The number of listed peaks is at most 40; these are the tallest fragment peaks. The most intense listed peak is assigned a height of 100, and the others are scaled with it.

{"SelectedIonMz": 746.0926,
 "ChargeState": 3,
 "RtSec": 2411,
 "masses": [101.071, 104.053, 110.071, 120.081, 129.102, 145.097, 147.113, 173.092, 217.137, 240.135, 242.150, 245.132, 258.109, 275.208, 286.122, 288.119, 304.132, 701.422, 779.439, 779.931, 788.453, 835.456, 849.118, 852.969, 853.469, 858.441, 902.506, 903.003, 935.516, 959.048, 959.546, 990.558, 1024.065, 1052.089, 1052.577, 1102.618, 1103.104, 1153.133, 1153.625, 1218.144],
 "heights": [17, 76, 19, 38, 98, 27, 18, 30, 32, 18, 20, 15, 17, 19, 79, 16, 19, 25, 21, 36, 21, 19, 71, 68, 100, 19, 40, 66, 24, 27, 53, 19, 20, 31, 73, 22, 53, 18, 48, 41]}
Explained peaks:
ion	m/z
y1	147.11
y6	701.42
y7	788.45
y8	935.52
y1-H2O	129.10
b2-H2O	240.14
b7-NH3	858.44
immonium F	120.08
Matches:
  EKLDFNKVLTLFSPISKEK: low, 60%
  something unlisted: low, 40%

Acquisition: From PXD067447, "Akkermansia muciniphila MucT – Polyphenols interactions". Organism(s): Akkermansia muciniphila ATCC BAA-835. Conditions of this sample: strain: MucT (ATCC BAA-835); material: cells; medium: basal medium; treatment: vehicle control; time: 21 h. Proteins were proteolysed with trypsin. The peptide ions were fragmented by HCD; the mass spectrometer was Orbitrap Exploris 480.